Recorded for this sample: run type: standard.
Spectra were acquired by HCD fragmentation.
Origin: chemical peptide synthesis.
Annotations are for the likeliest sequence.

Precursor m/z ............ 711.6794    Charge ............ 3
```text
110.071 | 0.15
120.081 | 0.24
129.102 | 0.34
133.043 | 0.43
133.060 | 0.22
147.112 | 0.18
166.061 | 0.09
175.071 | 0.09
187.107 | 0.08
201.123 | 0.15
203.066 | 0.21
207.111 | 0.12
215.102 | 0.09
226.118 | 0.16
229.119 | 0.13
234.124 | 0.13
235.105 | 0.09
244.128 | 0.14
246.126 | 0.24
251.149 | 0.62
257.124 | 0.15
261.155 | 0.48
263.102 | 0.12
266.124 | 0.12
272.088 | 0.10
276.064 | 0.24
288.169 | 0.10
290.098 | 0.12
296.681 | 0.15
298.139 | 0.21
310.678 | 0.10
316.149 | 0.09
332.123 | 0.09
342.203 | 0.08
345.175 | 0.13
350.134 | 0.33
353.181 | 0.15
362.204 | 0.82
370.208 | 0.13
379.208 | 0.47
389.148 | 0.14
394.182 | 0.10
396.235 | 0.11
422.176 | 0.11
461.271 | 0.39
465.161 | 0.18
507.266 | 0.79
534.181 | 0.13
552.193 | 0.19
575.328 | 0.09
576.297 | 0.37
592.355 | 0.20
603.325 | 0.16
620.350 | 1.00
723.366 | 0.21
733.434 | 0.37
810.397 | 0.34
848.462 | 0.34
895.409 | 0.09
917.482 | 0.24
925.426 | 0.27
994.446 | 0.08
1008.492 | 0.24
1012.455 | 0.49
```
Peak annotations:
m/z 147.11: y1 +K
m/z 261.16: y2 +N
m/z 362.20: y3 +T
m/z 461.27: y4 +V
m/z 576.30: y5 +D
m/z 723.37: y6 +F
m/z 810.40: y7 +S
m/z 925.43: y8 +D
m/z 1012.46: y9 +S
m/z 251.15: b2 +LH
m/z 379.21: b3 +Q
m/z 507.27: b4 +Q
m/z 620.35: b5 +L
m/z 310.68: b5^2+
m/z 733.43: b6 +L
m/z 848.46: b7 +D
m/z 1008.49: b8 +C(+57.02)
m/z 129.10: y1-H2O
m/z 244.13: y2-NH3
m/z 345.18: y3-NH3
m/z 353.18: y6-H2O^2+
m/z 994.45: y9-H2O
m/z 603.33: b5-NH3
m/z 592.36: a5
m/z 175.07: int(SD-CO)
m/z 187.11: int(DV-CO)
m/z 201.12: int(LS)
m/z 203.07: int(SD)
m/z 207.11: int(SF-CO)
m/z 215.10: int(DV)
m/z 229.12: int(LD)
m/z 235.11: int(SF)
m/z 257.12: int(QQ)
m/z 263.10: int(FD)
m/z 266.12: int(HQ)
m/z 272.09: int(SDS-H2O)
m/z 276.06: int(DC(+57.02))
m/z 290.10: int(SDS)
m/z 298.14: int(LSD-H2O)
m/z 316.15: int(LSD)
m/z 332.12: int(DSF-H2O)
m/z 342.20: int(LLD)
m/z 350.13: int(DSF)
m/z 370.21: int(QQL)
m/z 389.15: int(LDC(+57.02))
m/z 394.18: int(HQQ)
m/z 465.16: int(DSFD)
m/z 110.07: Imm-H
m/z 120.08: Imm-F
m/z 133.04: Imm-C(cam)
Peptide call: LHQQLLDC(+57.02)LSDSFDVTNK (confidence 99%)
PTMs: carbamidomethylation on C8
Molecular formula: C91H145N25O32S
Calculated monoisotopic mass: 2132.0208 Da
Mass error: -2.1 ppm
Share of listed intensity explained: 86%
Cleavages seen: 16 of 17
Neutral mass: 2132.016 Da
Order not shown by the fragments: L1-H2